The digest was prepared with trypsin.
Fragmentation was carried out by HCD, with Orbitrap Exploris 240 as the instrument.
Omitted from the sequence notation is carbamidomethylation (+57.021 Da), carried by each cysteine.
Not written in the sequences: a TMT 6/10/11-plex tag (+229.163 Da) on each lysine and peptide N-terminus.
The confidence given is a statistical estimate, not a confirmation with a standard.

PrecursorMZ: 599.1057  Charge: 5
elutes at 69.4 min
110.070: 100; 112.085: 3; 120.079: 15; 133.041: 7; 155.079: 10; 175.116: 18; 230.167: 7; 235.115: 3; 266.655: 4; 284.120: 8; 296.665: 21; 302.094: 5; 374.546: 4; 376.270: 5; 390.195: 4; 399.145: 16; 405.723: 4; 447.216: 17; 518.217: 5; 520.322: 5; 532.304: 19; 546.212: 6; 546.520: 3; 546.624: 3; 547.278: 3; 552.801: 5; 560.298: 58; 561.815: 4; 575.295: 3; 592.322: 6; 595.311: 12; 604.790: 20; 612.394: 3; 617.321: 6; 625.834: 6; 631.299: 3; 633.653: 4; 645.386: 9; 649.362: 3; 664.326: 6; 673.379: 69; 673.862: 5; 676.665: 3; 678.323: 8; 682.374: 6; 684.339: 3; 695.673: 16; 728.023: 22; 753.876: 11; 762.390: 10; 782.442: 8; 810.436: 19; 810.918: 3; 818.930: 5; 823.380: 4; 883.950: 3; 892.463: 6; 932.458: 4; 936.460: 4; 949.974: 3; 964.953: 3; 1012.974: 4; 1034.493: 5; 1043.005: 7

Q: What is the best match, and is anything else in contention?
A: CGILHPGEDFLCLEGKDFNRR
Est. probability: 99%

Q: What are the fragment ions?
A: 110.070 immonium H, 112.085 immonium R-NH3, 120.079 immonium F, 133.041 immonium C(cam), 155.079 PG internal, 175.116 y(1), 230.167 cleaved tag, 235.115 HP internal, 284.120 PGE internal, 296.665 y(4) 2+, 302.094 GED internal, 374.546 y(7) 3+, 390.195 b(1), 399.145 PGED internal, 405.723 b(5) 2+, 447.216 b(2), 532.304 a(3), 546.212 PGEDF internal, 547.278 b(8) 2+, 552.801 y(7)-NH3 2+, 560.298 b(3), 575.295 y(4)-NH3, 592.322 y(4), 595.311 y(12) 3+, 604.790 b(9) 2+, 617.321 y(8)-NH3 2+, 625.834 y(8) 2+, 633.653 y(13) 3+, 645.386 a(4), 673.379 b(4), 673.862 y(9)-NH3 2+, 676.665 y(14) 3+, 678.323 b(10) 2+, 682.374 y(9) 2+, 695.673 y(15) 3+, 728.023 y(16) 3+, 753.876 y(10)-NH3 2+, 762.390 y(10) 2+, 782.442 a(5), 810.436 b(5), 818.930 y(11) 2+, 883.950 y(12)-NH3 2+, 892.463 y(12) 2+, 949.974 y(13) 2+, 1034.493 y(15)-NH3 2+, 1043.005 y(15) 2+

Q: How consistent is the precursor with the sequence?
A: Calculation gives m/z 599.1125, hence an error of -11.3 ppm.

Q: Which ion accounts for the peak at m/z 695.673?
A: The peak at m/z 695.673 is y(15) 3+: the last 15 residues (GEDFLCLEGKDFNRR), charge 3+.

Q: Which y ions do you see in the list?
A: y1, y4, y7, y8, y9, y10, y11, y12, y13, y14, y15 and y16.

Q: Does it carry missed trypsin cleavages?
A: Cleavage did not occur after K16 and R20; the total is 2.